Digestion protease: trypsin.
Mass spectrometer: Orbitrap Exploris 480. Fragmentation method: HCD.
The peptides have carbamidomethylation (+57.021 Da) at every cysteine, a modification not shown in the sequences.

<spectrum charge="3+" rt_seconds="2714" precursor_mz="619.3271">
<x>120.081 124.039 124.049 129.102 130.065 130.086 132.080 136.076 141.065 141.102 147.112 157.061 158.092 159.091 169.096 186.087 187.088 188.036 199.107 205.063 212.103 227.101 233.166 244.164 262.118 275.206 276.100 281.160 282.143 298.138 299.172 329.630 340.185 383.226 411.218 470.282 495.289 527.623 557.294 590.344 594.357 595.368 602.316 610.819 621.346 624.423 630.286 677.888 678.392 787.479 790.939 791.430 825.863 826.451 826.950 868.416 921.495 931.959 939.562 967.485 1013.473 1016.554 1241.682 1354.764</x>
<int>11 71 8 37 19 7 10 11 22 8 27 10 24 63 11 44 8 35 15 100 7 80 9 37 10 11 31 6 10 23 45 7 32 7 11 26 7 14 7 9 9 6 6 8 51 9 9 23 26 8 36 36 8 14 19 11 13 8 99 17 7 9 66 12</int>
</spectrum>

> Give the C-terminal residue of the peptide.
Lysine, symbol K.

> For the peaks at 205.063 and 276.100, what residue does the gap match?
They sit 71.037 apart, and that matches alanine (A) (residue mass 71.037).

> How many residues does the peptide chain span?
A total of 16 residues.

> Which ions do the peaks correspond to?
147.112 = y1 | 275.206 = y2 | 624.423 = y5 | 787.479 = y6 | 1241.682 = y10 | 621.346 = y10^2 | 1354.764 = y11 | 677.888 = y11^2 | 790.939 = y13^2 | 527.623 = y13^3 | 826.451 = y14^2 | 205.063 = b2 | 276.100 = b3 | 129.102 = y1-H2O | 130.086 = y1-NH3 | 141.065 = b2-CH4SO | 212.103 = b3-CH4SO | 298.138 = APE internal | 340.185 = PEL internal | 136.076 = imm. Y | 678.392 = y11^2 13C | 826.950 = y14^2 13C

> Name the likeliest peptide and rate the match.
GM(ox)APELPEDLYHLVKK 99%